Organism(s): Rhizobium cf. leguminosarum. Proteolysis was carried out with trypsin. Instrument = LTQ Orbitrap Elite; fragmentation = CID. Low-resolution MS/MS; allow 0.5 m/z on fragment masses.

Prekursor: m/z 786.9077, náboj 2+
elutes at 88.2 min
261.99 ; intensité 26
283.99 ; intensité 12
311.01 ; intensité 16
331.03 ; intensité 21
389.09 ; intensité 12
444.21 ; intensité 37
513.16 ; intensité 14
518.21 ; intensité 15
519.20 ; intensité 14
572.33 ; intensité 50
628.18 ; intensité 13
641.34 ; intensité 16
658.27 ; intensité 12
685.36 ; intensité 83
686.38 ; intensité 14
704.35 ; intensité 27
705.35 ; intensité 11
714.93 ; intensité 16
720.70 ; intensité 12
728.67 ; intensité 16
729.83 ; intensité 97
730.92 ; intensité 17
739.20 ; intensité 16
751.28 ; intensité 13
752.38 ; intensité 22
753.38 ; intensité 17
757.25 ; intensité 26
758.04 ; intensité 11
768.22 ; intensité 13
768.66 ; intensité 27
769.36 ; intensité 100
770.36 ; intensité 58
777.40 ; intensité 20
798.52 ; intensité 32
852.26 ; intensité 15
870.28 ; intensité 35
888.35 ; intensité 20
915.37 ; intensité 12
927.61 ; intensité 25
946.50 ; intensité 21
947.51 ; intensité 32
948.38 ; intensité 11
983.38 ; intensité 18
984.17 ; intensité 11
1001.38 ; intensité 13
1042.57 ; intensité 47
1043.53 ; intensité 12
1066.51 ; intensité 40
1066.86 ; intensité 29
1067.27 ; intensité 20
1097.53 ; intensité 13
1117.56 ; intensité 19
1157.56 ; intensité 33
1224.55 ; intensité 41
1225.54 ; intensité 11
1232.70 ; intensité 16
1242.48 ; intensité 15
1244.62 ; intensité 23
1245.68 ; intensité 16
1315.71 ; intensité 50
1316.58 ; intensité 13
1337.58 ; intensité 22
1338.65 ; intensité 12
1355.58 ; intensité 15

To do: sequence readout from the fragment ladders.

The precursor at m/z 786.9077, charge 2+, has a neutral mass of 1571.801 Da.

The y ions, taken from the C-terminus, build up from water plus a proton (19.018):
y? 444.21: +425.19 = unidentified residues
y? 572.33: +128.12 = K/Q
y? 685.36: +113.03 = L/I
y? 798.52: +113.16 = L/I
y? 927.61: +129.09 = E
y? 1042.57: +114.96 = D
y? 1157.56: +114.99 = D
y? 1244.62: +87.06 = S
y? 1315.71: +71.09 = A
Mass difference, last y ion to MH+: 257.10 = a gap that could be A + W, or C(+57.02) + P, or E + K/Q, or R + T

Take a proton (1.007) as the start and read the b series from the N-terminus:
b? 888.35: +887.34 = unidentified residues
b? 1001.38: +113.03 = L/I
b? 1242.48: +241.10 = a gap that could be K/Q + L/I
b? 1355.58: +113.10 = L/I
Between the last b ion and the whole peptide (MH+ - H2O): 199.22 = a gap that could be A + K/Q

Joining the ladders at b 1242.48 and y 444.21: 112.87 = L/I

Reading, N- to C-terminus: <257.10>ASDDELL(K/Q)LL<199.22> (unresolved stretches are given as masses). Leu and Ile weigh the same, so both are written L.

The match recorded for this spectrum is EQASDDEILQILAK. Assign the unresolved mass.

The gap of 257.10 is EQ, calculated 257.101.
The gap of 199.22 is AK, calculated 199.132.
The peptide's calculated mass is 1571.804 Da.

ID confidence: secure, 99%
Peak labels: 311.01 [b3-H2O]; 444.21 [y4]; 513.16 [b5-H2O]; 572.33 [y5]; 628.18 [b6-H2O]; 658.27 [y12(2+)]; 685.36 [y6]; 686.38 [y6 M+1]; 757.25 [b7-H2O]; 798.52 [y7]; 870.28 [b8-H2O]; 888.35 [b8]; 927.61 [y8]; 983.38 [b9-H2O]; 1001.38 [b9]; 1042.57 [y9]; 1043.53 [y9 M+1]; 1157.56 [y10]; 1224.55 [b11-H2O]; 1242.48 [b11]; 1244.62 [y11]; 1245.68 [y11 M+1]; 1315.71 [y12]; 1316.58 [y12 M+1]; 1337.58 [b12-H2O]; 1355.58 [b12]